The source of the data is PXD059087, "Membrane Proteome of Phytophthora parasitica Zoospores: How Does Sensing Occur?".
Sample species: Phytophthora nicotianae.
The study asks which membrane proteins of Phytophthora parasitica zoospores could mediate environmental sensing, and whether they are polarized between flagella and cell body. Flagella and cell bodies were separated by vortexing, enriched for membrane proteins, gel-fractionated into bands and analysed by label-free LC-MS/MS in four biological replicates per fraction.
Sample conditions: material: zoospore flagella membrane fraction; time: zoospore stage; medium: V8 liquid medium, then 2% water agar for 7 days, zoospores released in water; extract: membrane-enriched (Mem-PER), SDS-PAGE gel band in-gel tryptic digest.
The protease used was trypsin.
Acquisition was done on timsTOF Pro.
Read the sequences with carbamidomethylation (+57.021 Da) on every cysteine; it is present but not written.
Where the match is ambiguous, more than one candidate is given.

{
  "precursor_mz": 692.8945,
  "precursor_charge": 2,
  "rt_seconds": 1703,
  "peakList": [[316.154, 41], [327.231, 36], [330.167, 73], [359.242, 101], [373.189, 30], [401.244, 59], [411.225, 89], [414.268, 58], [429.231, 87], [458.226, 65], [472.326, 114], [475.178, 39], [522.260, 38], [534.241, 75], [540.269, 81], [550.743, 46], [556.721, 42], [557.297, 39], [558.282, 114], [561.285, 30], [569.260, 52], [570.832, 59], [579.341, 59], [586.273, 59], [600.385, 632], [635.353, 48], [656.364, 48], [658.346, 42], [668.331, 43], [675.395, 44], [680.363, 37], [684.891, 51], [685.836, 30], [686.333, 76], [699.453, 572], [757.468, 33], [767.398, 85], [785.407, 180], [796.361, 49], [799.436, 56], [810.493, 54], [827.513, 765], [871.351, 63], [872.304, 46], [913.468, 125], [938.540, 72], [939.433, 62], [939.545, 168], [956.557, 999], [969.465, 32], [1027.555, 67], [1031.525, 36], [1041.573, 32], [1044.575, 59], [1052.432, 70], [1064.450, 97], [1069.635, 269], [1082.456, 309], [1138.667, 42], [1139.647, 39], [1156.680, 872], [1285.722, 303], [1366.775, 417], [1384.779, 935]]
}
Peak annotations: {"956.557": "y8+", "1384.779": "parent+", "1156.680": "y10+", "827.513": "y7+", "600.385": "y5+", "699.453": "y6+", "1285.722": "y11+", "1069.635": "y9+", "785.407": "b7+", "913.468": "b8+", "472.326": "y4+", "558.282": "b5+", "359.242": "y3+", "411.225": "b4-H2O+", "429.231": "b4+", "767.398": "b7-H2O+", "540.269": "b5-H2O+", "686.333": "b6+", "330.167": "internal ESL", "938.540": "y8-H2O+", "458.226": "internal SLEQ", "401.244": "a4+", "810.493": "y7-NH3+", "668.331": "b6-H2O+", "658.346": "a6+", "1138.667": "y10-H2O+", "316.154": "b3+", "1139.647": "b10+"}
Suggested sequence: VESLEQVQIIAR, probability 0.99
PTMs: none
Theoretical neutral mass: 1383.7722 Da
Error: +1.6 ppm
Matched intensity: 73%
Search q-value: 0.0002
Order not shown by the fragments: A11-R12